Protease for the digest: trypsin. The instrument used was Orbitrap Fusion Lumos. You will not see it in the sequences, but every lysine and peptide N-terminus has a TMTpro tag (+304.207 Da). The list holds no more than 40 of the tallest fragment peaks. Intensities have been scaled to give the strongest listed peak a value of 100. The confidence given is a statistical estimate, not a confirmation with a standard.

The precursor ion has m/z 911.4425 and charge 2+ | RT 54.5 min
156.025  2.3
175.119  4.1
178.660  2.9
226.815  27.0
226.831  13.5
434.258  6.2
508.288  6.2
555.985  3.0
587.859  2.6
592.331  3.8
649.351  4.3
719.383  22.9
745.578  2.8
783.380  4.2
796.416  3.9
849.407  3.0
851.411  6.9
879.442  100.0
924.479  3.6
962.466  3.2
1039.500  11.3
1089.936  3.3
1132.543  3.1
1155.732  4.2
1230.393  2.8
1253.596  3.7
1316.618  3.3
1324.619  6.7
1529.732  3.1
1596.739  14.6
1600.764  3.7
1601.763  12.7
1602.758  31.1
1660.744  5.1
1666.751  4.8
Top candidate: EASGFGADYNAM[+15.9949]IR
P(correct): 90%
PTMs: oxidation on M12
Theoretical neutral mass: 1820.8688 Da
Bonds covered: 8 of 13
Matched peaks: y1 (175.119) | y6 (783.380) | b1 (434.258) | b3 (592.331) | b4 (649.351) | b5 (796.416) | b7 (924.479) | b8 (1039.500) | b10 (1316.618) | y6-CH4SO (719.383) | y9-CH4SO (962.466) | y12-CH4SO (1253.596) | parent-CH4SO++ (879.442)